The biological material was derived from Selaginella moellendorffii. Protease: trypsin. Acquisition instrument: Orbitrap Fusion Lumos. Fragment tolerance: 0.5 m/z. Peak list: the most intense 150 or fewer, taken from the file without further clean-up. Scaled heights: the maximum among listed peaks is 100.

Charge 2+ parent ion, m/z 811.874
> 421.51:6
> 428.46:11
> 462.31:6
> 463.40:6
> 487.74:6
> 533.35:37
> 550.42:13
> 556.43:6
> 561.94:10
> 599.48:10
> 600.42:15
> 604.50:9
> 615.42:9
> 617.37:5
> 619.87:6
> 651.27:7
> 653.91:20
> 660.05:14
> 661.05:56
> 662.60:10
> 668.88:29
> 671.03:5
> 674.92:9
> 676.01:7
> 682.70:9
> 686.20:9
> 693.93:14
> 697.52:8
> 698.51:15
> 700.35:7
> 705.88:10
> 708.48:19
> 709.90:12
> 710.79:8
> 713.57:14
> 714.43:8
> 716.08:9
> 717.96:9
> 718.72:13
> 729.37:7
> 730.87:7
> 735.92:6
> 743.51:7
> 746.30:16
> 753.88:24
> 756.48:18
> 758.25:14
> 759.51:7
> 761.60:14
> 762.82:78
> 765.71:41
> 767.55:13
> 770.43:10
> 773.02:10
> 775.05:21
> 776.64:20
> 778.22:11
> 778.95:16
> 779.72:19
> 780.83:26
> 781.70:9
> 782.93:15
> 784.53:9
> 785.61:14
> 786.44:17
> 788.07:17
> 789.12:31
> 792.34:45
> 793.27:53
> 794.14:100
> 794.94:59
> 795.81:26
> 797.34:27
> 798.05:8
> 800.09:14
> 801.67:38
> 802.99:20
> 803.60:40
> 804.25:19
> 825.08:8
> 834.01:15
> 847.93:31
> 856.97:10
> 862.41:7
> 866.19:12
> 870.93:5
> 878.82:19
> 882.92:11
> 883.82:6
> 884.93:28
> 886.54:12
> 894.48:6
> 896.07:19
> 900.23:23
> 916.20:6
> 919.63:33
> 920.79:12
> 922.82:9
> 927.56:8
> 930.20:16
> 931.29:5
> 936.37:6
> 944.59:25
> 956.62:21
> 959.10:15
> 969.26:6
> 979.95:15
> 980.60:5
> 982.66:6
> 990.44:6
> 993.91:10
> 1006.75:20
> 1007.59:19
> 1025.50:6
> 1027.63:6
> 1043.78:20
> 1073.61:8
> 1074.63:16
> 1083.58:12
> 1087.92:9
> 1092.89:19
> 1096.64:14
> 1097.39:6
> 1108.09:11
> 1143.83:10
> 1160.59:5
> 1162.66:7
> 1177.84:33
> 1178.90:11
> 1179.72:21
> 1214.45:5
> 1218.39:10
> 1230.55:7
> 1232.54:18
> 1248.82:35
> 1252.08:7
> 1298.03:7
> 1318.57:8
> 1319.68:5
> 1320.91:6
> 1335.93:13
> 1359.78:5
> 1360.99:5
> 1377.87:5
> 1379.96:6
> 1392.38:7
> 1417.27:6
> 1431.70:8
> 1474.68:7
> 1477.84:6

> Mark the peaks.
428.46,b5-H2O
462.31,y4
533.35,y5
599.48,b7-H2O
600.42,b7-NH3
604.50,y6
617.37,b7
743.51,b9-H2O
761.60,b9 or y17 2+
802.99,precursor-H2O 2+
919.63,y10
920.79,y10 M+1
944.59,b11-H2O
1006.75,y11
1073.61,b13-NH3
1160.59,y13-NH3
1177.84,y13
1178.90,y13 M+1
1248.82,y14
1335.93,y15
1359.78,b16-H2O
1377.87,b16
1431.70,b17-NH3

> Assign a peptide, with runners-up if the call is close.
- TSVSAGNSGSNGAASEAR - 99%

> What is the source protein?
Smr domain-containing protein (SELMODRAFT_438708, D8QYX3), residues 46 to 63.

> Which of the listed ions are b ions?
b7 and b16.